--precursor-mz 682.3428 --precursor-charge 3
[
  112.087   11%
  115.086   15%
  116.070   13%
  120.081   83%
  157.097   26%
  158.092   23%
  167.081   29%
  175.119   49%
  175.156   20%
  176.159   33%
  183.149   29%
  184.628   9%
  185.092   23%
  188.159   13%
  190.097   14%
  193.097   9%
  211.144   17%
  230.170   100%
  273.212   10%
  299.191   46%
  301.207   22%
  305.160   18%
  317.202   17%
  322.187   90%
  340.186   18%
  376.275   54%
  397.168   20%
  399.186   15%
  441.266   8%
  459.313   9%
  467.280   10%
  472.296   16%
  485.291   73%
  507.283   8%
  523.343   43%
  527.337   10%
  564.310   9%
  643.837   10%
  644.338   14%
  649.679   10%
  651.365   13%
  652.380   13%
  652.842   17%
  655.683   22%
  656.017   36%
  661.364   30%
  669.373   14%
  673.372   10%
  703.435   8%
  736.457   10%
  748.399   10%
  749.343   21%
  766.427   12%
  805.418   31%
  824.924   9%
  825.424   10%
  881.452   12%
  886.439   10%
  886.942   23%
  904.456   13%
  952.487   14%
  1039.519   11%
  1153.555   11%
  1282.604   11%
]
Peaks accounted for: 112.087 [Imm-R-NH3], 120.081 [Imm-F], 158.092 [y1-NH3], 175.119 [y1], 230.170 [tag ion], 305.160 [y2-NH3], 322.187 [y2], 340.186 [PLE internal], 397.168 [b1], 564.310 [y4], 643.837 [b10-H3PO4++], 644.338 [y5-NH3], 649.679 [precursor-H3PO4+++], 661.364 [y5], 748.399 [y6], 805.418 [y7], 824.924 [y14++], 825.424 [y14++ iso1], 952.487 [y8], 1039.519 [y9], 1153.555 [y10], 1282.604 [y11]
Likeliest peptide: [TMT6plex]-S[Phospho]PLRENSFGSPLEFR (very strong, 99%)
Chemical formula: C85[13C]4H139N23[15N]O29P | Calculated monoisotopic mass: 2043.9982 Da | Precursor error: +4.1 ppm | Share of listed intensity explained: 42% | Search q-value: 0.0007 | Source protein: Serine/arginine repetitive matrix protein 2 (SRRM2, Q9UQ35) | Residues: 1320-1334 | Residues the ladder does not order: P2-R4, L12-E13

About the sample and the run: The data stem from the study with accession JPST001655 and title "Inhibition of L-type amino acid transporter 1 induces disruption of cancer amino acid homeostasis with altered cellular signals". The sample was prepared from Homo sapiens. Enzyme: trypsin. Mass spectrometer used: Q Exactive.